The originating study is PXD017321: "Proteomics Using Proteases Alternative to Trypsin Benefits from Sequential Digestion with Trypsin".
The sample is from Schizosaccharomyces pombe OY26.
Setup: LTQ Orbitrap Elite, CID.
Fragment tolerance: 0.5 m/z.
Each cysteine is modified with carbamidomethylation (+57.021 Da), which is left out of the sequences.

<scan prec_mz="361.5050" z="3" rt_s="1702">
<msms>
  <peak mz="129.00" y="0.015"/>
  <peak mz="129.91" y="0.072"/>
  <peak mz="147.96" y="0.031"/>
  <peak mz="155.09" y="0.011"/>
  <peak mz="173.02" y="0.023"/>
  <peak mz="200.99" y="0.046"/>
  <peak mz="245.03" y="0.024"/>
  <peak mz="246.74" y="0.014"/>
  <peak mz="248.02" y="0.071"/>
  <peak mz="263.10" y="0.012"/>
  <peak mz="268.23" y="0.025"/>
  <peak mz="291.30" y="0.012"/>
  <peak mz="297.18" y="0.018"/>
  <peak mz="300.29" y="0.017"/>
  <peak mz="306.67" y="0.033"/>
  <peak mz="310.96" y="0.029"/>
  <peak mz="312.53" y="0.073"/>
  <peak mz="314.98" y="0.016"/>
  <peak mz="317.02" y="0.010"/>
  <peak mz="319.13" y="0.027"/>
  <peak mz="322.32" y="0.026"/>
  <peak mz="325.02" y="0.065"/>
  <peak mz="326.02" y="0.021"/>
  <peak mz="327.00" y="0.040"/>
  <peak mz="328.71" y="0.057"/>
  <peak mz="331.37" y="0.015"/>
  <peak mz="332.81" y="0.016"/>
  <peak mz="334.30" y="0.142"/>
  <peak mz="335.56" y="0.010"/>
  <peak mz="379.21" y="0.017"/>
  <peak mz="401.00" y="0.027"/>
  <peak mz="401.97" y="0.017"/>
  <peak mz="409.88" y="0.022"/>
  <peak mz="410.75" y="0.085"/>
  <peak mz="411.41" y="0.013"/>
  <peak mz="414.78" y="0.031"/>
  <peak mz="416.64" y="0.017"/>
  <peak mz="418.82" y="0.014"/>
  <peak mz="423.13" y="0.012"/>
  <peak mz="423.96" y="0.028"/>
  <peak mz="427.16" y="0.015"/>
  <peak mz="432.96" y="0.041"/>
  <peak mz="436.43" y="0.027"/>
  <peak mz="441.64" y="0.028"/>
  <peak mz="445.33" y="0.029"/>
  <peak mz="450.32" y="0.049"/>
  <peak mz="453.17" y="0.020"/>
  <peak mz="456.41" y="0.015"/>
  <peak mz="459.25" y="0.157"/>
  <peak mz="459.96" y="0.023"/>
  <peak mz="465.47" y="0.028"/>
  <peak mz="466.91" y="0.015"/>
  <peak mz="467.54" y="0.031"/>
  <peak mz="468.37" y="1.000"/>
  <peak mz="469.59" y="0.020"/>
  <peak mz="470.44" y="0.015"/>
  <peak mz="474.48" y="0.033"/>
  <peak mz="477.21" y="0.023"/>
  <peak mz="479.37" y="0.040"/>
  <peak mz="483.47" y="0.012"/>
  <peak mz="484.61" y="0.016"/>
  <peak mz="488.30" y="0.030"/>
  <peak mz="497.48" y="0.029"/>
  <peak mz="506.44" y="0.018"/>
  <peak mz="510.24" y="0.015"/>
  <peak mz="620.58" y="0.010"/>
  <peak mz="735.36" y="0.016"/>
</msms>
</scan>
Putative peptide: AEKYKAEDE [almost certain, 99%]
Molecular formula: C46H71N11O19; Theoretical neutral mass: 1081.4928 Da; Bond coverage: 3 of 8; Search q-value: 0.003; Residues the ladder does not order: A1-E2, K3-E7
Peak labels: 147.96: y1, 173.02: a2, 200.99: b2, 245.03: y2-H2O, 410.75: b7^2, 441.64: y7^2, 459.25: b8-H2O^2, 468.37: b8^2